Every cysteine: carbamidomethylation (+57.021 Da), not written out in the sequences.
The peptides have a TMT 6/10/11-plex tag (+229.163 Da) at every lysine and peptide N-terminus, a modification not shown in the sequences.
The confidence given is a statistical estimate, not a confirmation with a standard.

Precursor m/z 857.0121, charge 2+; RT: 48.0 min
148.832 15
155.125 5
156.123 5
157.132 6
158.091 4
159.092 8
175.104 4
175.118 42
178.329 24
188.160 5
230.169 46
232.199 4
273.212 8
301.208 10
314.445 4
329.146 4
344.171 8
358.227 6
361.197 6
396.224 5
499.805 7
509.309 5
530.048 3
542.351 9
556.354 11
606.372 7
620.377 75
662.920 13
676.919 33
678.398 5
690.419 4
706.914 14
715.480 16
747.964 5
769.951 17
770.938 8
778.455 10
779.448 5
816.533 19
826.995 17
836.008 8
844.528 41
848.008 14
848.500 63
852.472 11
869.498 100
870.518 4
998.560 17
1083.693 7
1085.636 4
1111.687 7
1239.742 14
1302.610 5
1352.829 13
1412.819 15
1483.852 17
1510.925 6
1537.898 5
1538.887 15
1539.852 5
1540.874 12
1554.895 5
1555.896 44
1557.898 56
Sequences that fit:
- AGKEPGLQIWR | 0.99
Modifications: only the fixed ones; Chemical formula: C73[13C]8H131N19[15N]2O19; Intensity explained: 65%; Bond coverage: 9 of 10; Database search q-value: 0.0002; Stretches of unproven order: P5-G6
Matched peaks: 175.118 [y1], 361.197 [y2], 869.498 [y7], 678.398 [y9^2], 1412.819 [y10], 706.914 [y10^2], 301.208 [b1], 358.227 [b2], 715.480 [b3], 844.528 [b4], 499.805 [b6^2], 1111.687 [b7], 556.354 [b7^2], 1239.742 [b8], 620.377 [b8^2], 1352.829 [b9], 676.919 [b9^2], 1538.887 [b10], 769.951 [b10^2], 158.091 [y1-17], 344.171 [y2-17], 852.472 [y7-17], 273.212 [a1], 816.533 [a4], 1083.693 [a7], 848.008 [precursor-18^2], 848.500 [precursor-17^2], 396.224 [int(PGLQ)], 509.309 [int(PGLQI)], 159.092 [imm(W)], 230.169 [intact tag]

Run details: The specimen is from Homo sapiens. Experimental condition: material: cultured cells. Cleavage enzyme: trypsin. Peptides were fragmented with HCD and the spectra were recorded on Orbitrap Fusion Lumos.